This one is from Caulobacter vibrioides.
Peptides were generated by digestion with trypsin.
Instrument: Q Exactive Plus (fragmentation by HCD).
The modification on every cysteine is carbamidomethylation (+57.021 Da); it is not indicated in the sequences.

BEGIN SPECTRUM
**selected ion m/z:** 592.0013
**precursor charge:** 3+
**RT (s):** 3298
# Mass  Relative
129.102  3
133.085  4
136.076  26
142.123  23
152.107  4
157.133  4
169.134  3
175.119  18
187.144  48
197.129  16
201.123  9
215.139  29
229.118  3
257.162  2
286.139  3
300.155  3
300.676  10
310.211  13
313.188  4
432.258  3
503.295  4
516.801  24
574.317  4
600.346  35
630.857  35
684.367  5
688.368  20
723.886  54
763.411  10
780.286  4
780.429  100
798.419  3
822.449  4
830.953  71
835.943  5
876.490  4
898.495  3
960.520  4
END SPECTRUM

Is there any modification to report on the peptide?
No.

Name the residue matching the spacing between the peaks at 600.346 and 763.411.
Difference 163.065, in line with tyrosine (Y) (residue mass 163.063).

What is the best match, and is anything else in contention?
ITLADLDRIYPAASVR [0.99]

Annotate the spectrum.
mz,ion
136.076,Y immonium
175.119,y(1)
187.144,a(2)
197.129,b(2)-H2O
201.123,internal-DL-CO
215.139,b(2)
229.118,internal-DL
257.162,y(2)-NH3
300.155,internal-LAD
300.676,y(6)²⁺
310.211,b(3)-H2O
432.258,y(4)
503.295,y(5)
516.801,y(9)²⁺
574.317,y(10)²⁺
600.346,y(6)
630.857,y(11)²⁺
688.368,y(12)²⁺
723.886,y(13)²⁺
763.411,y(7)
780.429,y(14)²⁺
822.449,y(15)-NH3²⁺
830.953,y(15)²⁺
876.490,y(8)
898.495,b(8)

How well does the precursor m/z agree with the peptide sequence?
The calculated m/z is 592.0001, so the error is +2.0 ppm.